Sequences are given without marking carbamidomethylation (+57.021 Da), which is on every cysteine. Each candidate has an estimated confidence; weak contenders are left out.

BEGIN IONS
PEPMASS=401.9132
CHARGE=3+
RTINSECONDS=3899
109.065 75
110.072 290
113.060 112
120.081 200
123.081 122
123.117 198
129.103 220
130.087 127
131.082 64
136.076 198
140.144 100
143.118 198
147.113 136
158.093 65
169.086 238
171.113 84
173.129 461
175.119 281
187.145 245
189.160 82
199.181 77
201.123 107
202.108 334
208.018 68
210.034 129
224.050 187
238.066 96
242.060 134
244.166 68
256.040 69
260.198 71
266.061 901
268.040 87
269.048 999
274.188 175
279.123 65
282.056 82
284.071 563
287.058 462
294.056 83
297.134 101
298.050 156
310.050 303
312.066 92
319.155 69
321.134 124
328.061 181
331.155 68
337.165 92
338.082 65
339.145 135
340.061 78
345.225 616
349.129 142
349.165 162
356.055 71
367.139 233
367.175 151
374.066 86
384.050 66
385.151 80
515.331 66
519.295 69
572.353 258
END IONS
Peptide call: YK(+114.04)LLGGLAVR (prob. 90%)
Mods: a diglycine remnant of ubiquitin on K2
Elemental formula: C55H94N16O14
Bonds covered: 6 of 9
Protein: Small ribosomal subunit protein uS3 (RPS3, P23396)
Neutral mass: 1202.718 Da
Identified fragments: Imm-Y (136.076); y1-NH3 (158.093); y1 (175.119); y2 (274.188); y3 (345.225); y5 (515.331); b3 (519.295); y6 (572.353)

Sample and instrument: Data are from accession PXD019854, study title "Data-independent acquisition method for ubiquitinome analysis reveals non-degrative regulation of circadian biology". Derived from Homo sapiens. Enzyme used for proteolysis: trypsin. Fragmentation: HCD; instrument: Q Exactive.